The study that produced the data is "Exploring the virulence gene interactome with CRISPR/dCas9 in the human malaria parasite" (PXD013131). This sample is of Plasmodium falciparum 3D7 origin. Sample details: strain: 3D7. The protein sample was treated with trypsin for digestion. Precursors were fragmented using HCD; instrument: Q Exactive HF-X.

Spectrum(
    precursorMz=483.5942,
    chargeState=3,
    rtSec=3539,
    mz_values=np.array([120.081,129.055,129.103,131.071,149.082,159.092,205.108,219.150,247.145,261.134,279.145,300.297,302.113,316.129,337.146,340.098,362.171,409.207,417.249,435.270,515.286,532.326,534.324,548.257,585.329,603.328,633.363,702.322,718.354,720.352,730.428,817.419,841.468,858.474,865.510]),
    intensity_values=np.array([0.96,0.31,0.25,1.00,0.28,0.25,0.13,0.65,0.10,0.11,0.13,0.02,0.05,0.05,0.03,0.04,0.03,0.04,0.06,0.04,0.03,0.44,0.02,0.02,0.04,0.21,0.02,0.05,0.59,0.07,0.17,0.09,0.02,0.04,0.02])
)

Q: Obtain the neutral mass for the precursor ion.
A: Computed: 1447.761 Da. Method: (m/z − 1.00728) × 3.

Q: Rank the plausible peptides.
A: {"WEFKQPTPFIR": "confident, 99%"}

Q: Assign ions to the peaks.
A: imm. F at 120.081, imm. W at 159.092, b2 at 316.129, y3 at 435.270, y4 at 532.326, y5 at 633.363, b5-NH3 at 702.322, y6 at 730.428, y7-NH3 at 841.468, y7 at 858.474

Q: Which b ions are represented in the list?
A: b2.

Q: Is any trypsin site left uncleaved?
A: n = 1; after K4.

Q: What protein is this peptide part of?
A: Proline--tRNA ligase (proRS, Q8I5R7), residues 391 to 401.